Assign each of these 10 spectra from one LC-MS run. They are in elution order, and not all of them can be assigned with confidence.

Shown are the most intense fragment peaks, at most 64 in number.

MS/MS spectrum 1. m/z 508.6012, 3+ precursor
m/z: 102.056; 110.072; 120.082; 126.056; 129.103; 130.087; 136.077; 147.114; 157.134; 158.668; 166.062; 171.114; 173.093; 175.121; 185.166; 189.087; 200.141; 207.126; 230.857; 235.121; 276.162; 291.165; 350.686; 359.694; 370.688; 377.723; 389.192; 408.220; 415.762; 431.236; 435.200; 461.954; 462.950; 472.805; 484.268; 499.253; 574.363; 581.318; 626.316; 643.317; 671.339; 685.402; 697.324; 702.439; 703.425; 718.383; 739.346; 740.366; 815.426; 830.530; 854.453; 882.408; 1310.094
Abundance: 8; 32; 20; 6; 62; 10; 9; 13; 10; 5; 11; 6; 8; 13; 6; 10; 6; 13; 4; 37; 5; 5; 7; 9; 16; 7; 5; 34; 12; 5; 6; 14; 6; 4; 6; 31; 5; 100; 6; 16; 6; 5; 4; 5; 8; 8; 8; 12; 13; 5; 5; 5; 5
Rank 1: no peptide assigned

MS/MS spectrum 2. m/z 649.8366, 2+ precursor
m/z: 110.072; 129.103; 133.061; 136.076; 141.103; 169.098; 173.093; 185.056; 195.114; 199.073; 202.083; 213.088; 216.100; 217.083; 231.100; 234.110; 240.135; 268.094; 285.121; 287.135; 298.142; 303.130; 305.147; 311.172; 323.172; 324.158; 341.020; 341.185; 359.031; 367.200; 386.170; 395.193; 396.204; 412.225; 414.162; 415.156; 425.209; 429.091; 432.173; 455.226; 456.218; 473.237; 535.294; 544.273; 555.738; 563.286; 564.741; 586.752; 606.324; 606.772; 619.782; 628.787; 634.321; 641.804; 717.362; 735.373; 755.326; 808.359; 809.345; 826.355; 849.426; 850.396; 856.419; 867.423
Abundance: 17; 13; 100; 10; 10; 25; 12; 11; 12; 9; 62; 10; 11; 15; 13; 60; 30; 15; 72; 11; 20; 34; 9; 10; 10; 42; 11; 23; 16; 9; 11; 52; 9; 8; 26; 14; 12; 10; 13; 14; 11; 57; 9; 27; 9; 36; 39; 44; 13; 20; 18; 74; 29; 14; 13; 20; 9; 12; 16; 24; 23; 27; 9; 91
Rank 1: none found
Seems to contain ions of: SNTEPPEAPAATN (2+, m/z 649.80): 133.061: y1 | 202.083: b2 | 234.110: y2 | 303.130: b3 | 305.147: y3 | 432.173: b4 | 473.237: y5 | 544.273: y6 | 755.326: b7 | 826.355: b8 | 867.423: y9

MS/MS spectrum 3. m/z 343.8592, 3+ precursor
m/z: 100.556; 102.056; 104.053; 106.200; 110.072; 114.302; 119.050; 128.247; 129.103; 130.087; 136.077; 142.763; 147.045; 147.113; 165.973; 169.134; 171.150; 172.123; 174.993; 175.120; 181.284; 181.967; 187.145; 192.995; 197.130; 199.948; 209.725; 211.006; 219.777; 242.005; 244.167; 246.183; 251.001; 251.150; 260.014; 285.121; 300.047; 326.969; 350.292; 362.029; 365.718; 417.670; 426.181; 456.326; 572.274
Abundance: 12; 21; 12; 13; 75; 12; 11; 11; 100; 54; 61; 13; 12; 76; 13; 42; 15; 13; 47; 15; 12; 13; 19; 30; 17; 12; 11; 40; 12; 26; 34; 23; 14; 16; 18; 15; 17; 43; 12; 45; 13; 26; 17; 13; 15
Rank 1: unknown

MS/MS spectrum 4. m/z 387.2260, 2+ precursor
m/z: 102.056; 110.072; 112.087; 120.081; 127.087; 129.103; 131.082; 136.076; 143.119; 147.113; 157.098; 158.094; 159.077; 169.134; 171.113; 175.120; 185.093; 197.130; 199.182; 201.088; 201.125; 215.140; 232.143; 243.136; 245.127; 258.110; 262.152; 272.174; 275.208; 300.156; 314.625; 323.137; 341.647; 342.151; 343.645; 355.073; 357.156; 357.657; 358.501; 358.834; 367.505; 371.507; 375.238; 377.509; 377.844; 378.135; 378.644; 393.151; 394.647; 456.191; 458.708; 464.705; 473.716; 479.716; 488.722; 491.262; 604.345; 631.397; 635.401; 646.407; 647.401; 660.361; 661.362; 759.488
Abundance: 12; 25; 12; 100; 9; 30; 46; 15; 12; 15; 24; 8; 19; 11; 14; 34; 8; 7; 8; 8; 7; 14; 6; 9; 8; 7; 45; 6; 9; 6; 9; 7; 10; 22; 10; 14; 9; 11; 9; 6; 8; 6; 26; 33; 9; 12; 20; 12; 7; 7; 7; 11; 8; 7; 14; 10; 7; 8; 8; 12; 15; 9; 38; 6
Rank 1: no confident match

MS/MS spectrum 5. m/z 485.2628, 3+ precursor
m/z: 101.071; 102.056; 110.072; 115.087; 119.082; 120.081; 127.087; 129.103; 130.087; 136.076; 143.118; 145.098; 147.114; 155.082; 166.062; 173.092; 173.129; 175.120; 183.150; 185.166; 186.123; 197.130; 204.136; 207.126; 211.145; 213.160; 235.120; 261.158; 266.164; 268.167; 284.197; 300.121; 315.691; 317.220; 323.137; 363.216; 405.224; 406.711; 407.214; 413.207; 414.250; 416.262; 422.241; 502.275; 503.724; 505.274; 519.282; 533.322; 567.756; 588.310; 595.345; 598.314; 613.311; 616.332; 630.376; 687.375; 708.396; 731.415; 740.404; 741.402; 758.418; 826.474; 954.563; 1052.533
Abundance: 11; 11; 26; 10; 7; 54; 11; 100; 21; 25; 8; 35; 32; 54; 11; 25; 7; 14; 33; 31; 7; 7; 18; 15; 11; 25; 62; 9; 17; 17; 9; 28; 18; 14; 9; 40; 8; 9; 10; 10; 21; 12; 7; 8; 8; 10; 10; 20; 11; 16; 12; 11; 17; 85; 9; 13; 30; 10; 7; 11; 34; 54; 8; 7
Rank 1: no reliable match

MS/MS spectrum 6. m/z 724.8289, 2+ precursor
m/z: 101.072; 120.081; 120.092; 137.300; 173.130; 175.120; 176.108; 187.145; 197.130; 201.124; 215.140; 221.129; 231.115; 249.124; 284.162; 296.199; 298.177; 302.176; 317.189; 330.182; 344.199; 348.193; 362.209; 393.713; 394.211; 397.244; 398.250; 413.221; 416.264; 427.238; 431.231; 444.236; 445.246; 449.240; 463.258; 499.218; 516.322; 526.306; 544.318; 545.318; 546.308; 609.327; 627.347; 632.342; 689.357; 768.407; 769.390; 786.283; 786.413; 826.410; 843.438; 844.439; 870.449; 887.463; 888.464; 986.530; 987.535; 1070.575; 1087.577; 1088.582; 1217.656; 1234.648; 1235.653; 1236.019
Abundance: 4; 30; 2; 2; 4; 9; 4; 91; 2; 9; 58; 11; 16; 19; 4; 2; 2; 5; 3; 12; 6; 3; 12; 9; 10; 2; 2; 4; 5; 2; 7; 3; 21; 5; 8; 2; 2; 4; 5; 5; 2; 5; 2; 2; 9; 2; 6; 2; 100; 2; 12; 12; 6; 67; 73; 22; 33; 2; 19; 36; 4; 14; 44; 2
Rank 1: not identified

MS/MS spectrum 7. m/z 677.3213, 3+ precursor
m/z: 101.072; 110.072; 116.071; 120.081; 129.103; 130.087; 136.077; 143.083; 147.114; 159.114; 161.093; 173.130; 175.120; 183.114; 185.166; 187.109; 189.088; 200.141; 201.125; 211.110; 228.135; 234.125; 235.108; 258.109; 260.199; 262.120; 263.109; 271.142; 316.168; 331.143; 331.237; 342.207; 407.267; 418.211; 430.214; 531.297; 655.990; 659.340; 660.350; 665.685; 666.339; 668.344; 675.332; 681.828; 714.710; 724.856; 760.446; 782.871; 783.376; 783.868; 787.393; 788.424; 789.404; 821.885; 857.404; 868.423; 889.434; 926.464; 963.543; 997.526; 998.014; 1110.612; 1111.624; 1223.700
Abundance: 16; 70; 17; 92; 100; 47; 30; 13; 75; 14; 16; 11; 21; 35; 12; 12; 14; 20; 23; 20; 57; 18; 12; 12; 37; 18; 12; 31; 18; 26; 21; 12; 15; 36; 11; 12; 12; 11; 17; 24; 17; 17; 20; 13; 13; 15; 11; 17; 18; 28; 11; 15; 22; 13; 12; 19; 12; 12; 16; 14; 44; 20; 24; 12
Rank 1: unassigned

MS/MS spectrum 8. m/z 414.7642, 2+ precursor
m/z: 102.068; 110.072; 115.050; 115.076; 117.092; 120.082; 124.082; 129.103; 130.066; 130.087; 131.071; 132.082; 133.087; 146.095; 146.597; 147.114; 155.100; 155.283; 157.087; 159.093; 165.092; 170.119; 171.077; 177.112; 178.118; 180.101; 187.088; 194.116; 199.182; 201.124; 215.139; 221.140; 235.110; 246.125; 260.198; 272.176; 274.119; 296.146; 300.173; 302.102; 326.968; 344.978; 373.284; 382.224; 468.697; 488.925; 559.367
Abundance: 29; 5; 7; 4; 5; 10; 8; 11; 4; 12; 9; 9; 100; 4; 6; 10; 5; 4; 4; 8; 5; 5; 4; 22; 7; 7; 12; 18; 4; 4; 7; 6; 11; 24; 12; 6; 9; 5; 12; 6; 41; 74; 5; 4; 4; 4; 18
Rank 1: unknown

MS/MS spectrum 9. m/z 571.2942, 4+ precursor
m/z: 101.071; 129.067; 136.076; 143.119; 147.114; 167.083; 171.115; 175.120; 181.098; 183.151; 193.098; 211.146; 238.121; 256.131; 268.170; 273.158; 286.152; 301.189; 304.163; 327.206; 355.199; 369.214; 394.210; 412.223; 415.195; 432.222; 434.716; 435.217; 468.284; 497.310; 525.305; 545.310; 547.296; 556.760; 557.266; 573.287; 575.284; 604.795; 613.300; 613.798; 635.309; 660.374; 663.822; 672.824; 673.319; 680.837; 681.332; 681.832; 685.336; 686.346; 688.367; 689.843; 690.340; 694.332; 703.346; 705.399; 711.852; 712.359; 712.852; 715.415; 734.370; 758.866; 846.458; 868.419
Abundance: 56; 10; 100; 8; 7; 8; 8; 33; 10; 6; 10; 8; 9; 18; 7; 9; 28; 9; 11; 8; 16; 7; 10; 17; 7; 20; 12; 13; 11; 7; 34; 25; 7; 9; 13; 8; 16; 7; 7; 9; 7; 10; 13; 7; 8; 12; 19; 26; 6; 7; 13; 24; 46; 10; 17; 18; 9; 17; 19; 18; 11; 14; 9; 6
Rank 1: none found

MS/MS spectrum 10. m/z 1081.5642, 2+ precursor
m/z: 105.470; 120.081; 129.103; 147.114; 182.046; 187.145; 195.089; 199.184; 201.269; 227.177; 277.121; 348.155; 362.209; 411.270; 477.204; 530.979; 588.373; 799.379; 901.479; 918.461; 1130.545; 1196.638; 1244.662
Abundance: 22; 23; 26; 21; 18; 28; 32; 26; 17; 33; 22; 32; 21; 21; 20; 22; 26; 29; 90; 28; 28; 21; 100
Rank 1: unidentified

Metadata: The sample originates from Saccharomyces cerevisiae. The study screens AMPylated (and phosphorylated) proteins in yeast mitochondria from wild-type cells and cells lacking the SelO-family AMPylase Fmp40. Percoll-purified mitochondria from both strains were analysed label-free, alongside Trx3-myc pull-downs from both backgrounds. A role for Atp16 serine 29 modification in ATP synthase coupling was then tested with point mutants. Conditions of this sample: material: mitochondria; genotype: fmp40 deletion; method: Orbitrap Exploris 480, DDA positive mode. The peptides result from digestion with trypsin. The technique used to fragment the peptides was HCD.